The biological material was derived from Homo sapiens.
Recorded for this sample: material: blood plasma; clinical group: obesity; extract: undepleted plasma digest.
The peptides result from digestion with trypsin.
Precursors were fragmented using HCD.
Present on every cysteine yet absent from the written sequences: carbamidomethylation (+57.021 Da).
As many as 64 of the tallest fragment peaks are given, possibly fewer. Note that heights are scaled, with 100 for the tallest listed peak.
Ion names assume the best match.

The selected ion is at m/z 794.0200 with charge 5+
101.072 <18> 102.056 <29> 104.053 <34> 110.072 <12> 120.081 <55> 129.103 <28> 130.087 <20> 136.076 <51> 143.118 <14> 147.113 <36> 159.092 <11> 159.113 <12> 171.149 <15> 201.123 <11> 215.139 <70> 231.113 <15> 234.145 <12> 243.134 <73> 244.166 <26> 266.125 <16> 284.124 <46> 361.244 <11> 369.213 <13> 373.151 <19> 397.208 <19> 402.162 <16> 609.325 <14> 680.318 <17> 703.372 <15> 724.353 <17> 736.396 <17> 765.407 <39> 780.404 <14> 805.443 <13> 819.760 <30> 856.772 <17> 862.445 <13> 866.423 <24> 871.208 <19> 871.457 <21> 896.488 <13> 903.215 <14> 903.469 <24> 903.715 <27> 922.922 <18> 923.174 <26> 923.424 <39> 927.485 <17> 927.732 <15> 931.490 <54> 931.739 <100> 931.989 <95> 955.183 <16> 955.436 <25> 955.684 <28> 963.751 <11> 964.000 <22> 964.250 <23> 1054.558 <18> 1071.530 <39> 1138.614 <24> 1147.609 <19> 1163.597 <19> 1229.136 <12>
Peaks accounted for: y1 (147.113), y3 (361.244), y18++ (1054.558), y18+++ (703.372), y19+++ (736.396), y20++ (1147.609), y20+++ (765.407), y21++ (1229.136), y21+++ (819.760), y22+++ (862.445), b2 (243.134), b10 (1138.614), y1-H2O (129.103), y1-NH3 (130.087), b6-NH3++ (369.213), b17-H2O++ (964.000), a2 (215.139), imm. Q (101.072), imm. E (102.056), imm. Y (136.076)
Suggested sequence: LELELRPTGEIEQYSVSATYELQREDRALVDTLK via the M+1 peak - probable
Modifications: none; Chemical formula: C173H282N46O60; Calculated monoisotopic mass: 3964.0429 Da; Intensity explained: 34%; Protein: Apolipoprotein B-100 (APOB, P04114); Location: 1001-1034; Organism: Homo sapiens; Precursor neutral mass: 3965.064 Da (M+1 peak); Order taken from the database: L1-E2, L3-E10, I11-E12, S17-D31, T32-L33